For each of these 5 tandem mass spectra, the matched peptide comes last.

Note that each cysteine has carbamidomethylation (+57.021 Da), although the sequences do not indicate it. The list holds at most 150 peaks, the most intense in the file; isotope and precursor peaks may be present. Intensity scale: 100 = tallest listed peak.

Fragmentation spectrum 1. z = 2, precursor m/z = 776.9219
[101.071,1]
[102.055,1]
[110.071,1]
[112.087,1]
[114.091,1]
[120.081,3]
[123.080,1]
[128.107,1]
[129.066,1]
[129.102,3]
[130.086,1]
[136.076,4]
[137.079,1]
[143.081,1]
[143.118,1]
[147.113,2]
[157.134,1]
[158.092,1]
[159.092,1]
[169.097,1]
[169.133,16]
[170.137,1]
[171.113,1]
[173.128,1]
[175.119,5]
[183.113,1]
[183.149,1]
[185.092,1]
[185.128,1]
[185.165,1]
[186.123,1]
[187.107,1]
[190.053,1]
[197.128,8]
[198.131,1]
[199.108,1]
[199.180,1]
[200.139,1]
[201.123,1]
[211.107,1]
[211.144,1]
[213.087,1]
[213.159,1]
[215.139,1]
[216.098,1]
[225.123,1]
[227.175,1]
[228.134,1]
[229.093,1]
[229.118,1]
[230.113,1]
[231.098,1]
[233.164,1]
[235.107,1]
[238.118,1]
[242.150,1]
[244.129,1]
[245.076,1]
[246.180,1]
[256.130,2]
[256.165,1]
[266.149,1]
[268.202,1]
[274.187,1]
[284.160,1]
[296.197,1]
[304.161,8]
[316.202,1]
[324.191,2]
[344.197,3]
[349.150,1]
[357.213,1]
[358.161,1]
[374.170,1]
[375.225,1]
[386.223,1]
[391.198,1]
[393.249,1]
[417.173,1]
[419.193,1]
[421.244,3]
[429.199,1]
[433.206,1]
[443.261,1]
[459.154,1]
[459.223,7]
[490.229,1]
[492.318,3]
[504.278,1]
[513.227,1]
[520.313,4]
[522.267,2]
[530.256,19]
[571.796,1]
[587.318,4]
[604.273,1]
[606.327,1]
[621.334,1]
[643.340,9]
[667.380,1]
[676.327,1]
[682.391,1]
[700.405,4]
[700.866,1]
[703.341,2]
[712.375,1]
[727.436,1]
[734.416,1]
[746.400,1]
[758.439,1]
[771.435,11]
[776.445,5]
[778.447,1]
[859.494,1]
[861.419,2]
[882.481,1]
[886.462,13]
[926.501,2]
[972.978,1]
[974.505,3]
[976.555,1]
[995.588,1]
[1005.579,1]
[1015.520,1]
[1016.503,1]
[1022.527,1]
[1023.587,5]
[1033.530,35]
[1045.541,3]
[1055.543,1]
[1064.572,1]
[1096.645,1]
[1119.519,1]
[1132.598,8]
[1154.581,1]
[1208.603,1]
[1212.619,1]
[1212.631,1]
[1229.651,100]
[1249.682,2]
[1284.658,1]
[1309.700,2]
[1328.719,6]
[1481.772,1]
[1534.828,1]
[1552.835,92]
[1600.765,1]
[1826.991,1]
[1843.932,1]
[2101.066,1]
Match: [Gln->pyro-Glu]-QIVPVFDKLPEER (99%)
Theoretical neutral mass: 1551.8297 Da | Cleavages seen: 11 of 12 | Measured neutral mass: 1551.829 Da
Fragment ions:
imm(Q) 101.07
imm(E) 102.06
imm(R-17) 112.09
imm(F) 120.08
y1-17 158.09
y1 175.12
int LP-28 183.15
int IV-28 185.17
a2 197.13
a2+i 198.13
int LP 211.14
int IV 213.16
b2 225.12
int DK 244.13
a3 296.20
y2 304.16
b3 324.19
int PVF 344.20
int DKL 357.21
y6^2 386.22
int FDK 391.20
a4 393.25
b4 421.24
y3 433.21
int PVFD 459.22
a5 492.32
int FDKL 504.28
y4-17 513.23
b5 520.31
y4 530.26
int PVFDK 587.32
y10-18^2 606.33
y5 643.34
b6 667.38
int PVFDKL 700.41
y6 771.44
y7 886.46
a9 995.59
b9-18 1005.58
y8-18 1015.52
y8-17 1016.50
b9 1023.59
y8 1033.53
y9 1132.60
y10-17 1212.63
y10 1229.65
b11 1249.68
y11 1328.72
p 1552.84

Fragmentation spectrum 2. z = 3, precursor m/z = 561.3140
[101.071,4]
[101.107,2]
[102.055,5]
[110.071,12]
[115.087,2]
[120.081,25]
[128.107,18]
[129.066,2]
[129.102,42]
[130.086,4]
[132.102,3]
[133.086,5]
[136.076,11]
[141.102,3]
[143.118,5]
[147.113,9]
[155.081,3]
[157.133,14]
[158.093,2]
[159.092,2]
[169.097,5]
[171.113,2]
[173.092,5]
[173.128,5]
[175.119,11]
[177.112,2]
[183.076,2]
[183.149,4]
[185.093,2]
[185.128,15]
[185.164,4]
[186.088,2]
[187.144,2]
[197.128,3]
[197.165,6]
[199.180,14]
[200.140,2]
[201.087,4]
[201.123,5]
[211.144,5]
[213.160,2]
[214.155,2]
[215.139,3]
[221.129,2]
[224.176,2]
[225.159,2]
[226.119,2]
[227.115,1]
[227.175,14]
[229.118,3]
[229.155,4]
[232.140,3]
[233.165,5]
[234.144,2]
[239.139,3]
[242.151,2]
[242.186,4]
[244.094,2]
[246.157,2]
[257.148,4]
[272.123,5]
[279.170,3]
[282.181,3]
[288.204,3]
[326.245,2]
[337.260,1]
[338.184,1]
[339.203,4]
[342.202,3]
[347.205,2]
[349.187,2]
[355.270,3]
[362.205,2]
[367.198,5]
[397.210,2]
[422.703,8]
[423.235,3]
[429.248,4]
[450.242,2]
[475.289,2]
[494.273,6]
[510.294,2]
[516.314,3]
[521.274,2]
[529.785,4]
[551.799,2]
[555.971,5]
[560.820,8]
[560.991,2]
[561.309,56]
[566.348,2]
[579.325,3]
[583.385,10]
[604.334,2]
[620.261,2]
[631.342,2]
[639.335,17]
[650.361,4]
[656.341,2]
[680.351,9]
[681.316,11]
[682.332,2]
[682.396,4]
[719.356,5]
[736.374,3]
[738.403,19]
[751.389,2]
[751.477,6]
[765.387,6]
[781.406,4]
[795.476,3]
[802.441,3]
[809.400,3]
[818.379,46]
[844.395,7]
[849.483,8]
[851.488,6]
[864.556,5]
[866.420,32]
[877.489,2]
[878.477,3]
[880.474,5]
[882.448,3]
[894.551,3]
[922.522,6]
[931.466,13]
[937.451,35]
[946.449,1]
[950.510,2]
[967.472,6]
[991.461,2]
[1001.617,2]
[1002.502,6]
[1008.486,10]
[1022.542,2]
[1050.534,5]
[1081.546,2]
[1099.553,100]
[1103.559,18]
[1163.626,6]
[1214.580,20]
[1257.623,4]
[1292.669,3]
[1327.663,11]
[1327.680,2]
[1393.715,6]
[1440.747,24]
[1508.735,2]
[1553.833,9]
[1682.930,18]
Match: KLLLDPAIHEEFTR (99%)
Theoretical neutral mass: 1680.9199 Da | Cleavages seen: 11 of 13 | Measured neutral mass: 1680.920 Da
Fragment ions:
a1 101.11
imm(E) 102.06
imm(H) 110.07
imm(F) 120.08
y1-17 158.09
y1 175.12
b2-18 224.18
b2-17 225.16
b2 242.19
int PAI 282.18
b3-18 337.26
int LLD 342.20
b3 355.27
int LDPA 397.21
y3 423.24
b5 583.39
y5 681.32
b7 751.48
y6 818.38
b8 864.56
y7 931.47
b9 1001.62
y8 1002.50
y9-18 1081.55
y9 1099.55
y10 1214.58
y11 1327.66
y12 1440.75
y13 1553.83

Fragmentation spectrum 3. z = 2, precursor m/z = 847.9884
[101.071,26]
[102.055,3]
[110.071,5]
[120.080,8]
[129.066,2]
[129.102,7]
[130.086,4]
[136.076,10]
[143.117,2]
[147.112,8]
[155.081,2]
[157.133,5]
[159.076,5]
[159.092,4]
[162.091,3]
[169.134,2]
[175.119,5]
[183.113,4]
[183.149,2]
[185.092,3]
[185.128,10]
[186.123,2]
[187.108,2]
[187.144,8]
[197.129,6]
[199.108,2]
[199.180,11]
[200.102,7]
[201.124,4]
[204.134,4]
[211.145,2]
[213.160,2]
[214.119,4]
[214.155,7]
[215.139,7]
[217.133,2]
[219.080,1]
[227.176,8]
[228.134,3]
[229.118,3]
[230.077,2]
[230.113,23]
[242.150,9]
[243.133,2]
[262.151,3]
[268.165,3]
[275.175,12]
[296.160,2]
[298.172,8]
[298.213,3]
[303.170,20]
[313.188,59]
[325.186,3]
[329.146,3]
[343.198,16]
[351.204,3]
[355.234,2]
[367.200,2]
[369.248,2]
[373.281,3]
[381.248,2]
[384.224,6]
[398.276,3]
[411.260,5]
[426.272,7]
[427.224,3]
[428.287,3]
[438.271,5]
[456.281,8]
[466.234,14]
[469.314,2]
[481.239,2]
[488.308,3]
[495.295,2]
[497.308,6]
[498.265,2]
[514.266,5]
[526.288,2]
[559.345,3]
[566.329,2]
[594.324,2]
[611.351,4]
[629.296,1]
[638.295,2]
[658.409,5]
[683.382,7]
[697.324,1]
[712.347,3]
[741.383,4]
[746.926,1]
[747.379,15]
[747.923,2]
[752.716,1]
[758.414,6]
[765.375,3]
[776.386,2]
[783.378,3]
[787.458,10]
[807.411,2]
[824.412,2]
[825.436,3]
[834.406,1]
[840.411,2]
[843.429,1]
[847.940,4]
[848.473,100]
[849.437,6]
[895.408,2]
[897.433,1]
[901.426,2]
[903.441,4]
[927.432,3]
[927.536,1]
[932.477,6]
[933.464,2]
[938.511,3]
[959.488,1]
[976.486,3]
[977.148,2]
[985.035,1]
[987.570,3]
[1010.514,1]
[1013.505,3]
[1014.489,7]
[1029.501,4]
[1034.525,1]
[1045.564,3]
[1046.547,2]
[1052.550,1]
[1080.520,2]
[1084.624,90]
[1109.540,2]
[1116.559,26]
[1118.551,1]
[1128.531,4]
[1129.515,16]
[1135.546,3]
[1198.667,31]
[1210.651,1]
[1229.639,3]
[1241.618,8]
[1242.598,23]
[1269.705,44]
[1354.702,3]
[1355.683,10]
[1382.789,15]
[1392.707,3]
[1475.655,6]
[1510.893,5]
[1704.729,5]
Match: LAQIANPSIEVADLIK (99%)
Theoretical neutral mass: 1693.9614 Da | Cleavages seen: 12 of 15 | Measured neutral mass: 1693.962 Da
Fragment ions:
imm(Q) 101.07
imm(E) 102.06
y1-18 129.10
y1-17 130.09
y1 147.11
a2 157.13
b2 185.13
b3-17 296.16
b3 313.19
y3 373.28
int AQIA 384.22
a4 398.28
b4 426.27
a5 469.31
y4 488.31
b5 497.31
int PSIEV 526.29
y5 559.35
b6-17 594.32
b6 611.35
y6 658.41
y13-17^2 683.38
y14-18^2 746.93
y7 787.46
y9 987.57
y10 1084.62
y11 1198.67
y12 1269.71
y13 1382.79

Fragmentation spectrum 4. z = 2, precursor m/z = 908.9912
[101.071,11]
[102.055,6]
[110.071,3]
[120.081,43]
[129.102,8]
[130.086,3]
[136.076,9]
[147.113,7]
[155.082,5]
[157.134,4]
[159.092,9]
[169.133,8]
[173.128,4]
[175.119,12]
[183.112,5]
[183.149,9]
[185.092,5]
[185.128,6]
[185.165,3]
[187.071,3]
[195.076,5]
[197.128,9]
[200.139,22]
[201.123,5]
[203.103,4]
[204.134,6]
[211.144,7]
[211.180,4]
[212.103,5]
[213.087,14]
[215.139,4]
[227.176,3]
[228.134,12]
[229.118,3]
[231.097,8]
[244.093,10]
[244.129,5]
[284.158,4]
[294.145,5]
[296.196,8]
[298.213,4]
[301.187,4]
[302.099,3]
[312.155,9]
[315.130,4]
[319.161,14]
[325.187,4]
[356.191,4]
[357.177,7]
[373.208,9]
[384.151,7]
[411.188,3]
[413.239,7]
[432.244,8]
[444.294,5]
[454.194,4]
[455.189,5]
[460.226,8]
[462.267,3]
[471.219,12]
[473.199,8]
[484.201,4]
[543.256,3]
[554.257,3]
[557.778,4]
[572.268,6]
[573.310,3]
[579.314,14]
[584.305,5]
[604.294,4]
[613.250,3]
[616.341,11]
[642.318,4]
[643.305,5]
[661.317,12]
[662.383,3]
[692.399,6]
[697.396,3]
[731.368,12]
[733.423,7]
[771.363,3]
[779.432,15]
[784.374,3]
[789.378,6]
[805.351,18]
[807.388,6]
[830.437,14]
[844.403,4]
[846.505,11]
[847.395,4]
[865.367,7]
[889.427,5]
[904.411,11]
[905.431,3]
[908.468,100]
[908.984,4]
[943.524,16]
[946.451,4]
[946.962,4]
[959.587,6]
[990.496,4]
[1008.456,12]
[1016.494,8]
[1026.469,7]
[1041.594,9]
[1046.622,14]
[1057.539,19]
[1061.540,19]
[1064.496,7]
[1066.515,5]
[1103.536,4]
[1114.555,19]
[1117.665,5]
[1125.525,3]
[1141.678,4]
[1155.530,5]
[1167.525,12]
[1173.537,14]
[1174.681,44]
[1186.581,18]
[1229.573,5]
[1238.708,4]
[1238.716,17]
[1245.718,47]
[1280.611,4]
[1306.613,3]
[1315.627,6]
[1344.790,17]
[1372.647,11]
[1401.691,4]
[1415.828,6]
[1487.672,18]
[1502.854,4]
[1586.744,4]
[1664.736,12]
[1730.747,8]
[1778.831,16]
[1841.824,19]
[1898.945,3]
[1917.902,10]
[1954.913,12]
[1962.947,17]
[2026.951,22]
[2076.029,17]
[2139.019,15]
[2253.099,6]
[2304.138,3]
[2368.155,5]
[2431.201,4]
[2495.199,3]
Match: AGDASAVAGASILASLSSLR (99%)
Theoretical neutral mass: 1815.9690 Da | Cleavages seen: 14 of 19 | Measured neutral mass: 1815.968 Da
Fragment ions:
a2 101.07
y1 175.12
int VAG 228.13
b3 244.09
int ILA 298.21
b4 315.13
b5-18 384.15
b6-18 455.19
y4 462.27
b6 473.20
b7-18 554.26
b7 572.27
b8 643.31
y6 662.38
y7 733.42
b10 771.36
y8 846.51
y9 959.59
y10 1046.62
y11 1117.67
y12 1174.68
y13 1245.72
y14 1344.79
y15 1415.83
y16 1502.85

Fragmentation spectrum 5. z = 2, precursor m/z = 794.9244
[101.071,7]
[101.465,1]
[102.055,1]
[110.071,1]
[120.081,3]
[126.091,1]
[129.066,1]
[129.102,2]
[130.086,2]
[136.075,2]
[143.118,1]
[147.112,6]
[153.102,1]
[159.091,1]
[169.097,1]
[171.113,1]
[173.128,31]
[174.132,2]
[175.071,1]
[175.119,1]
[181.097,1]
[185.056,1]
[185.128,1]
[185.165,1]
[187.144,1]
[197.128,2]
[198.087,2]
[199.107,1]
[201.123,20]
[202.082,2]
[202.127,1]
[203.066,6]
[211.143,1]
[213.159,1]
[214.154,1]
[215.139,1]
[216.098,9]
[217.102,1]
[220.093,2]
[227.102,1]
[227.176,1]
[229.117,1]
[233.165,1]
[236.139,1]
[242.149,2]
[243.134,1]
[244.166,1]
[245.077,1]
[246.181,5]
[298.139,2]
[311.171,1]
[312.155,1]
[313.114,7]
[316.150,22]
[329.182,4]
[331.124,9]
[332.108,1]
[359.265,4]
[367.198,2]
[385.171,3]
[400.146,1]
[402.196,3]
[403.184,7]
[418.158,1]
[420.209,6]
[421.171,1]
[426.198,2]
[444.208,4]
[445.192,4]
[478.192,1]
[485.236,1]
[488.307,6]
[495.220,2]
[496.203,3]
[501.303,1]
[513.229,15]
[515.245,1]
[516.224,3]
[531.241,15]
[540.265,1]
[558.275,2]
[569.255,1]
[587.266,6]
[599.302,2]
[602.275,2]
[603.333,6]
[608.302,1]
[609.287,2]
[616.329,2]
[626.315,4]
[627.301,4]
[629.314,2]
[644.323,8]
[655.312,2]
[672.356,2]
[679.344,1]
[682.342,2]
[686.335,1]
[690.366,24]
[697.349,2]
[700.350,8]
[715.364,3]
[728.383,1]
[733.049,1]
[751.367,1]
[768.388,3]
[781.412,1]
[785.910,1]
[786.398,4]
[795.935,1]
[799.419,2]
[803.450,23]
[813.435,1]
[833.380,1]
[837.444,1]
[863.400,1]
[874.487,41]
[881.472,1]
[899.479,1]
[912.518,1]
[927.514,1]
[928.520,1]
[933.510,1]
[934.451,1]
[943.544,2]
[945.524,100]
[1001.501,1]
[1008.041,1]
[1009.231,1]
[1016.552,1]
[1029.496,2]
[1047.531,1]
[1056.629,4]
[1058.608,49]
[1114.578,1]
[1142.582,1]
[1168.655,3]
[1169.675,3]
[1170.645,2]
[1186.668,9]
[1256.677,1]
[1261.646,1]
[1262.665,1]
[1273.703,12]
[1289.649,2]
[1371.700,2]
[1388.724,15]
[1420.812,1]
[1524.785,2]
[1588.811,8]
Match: SLDSQIAALSDEIVK (99%)
Theoretical neutral mass: 1587.8356 Da | Cleavages seen: 13 of 14 | Measured neutral mass: 1587.834 Da
Fragment ions:
imm(Q) 101.07
imm(E) 102.06
y1-18 129.10
y1-17 130.09
y1 147.11
a2 173.13
a2+i 174.13
int DS-28 175.07
int DS-18 185.06
int IA 185.13
int IV-28 185.17
int SQ-18 198.09
b2 201.12
b2+i 202.13
int DS 203.07
int IV 213.16
int QI-28 214.15
int EI-28 215.14
int SQ 216.10
int SQ+i 217.10
int LD 229.12
int QI 242.15
int EI 243.13
int DE 245.08
y2 246.18
b3-18 298.14
int SQI-18 311.17
int DSQ-18 313.11
b3 316.15
int SQI 329.18
int DSQ 331.12
int SDE 332.11
y3 359.27
b4-18 385.17
b4 403.18
int LDSQ 444.21
int LSDE 445.19
y4 488.31
b5-18 513.23
b5 531.24
y5 603.33
a6 616.33
b6-18 626.32
b6-17 627.30
b6 644.32
y6-18 672.36
y6 690.37
b7-18 697.35
b7 715.36
b8-18 768.39
b8 786.40
y7 803.45
y8 874.49
b9-18 881.47
b9 899.48
y9-18 927.51
y9 945.52
y10 1058.61
y11-18 1168.66
y11 1186.67
y12-17 1256.68
y12 1273.70
y13-17 1371.70
y13 1388.72

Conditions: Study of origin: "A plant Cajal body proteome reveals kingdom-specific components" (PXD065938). Sample source (organism): Nicotiana benthamiana. Cleavage enzyme: trypsin. Processing: isotope clusters collapsed and converted to charge 1; other peaks left as measured.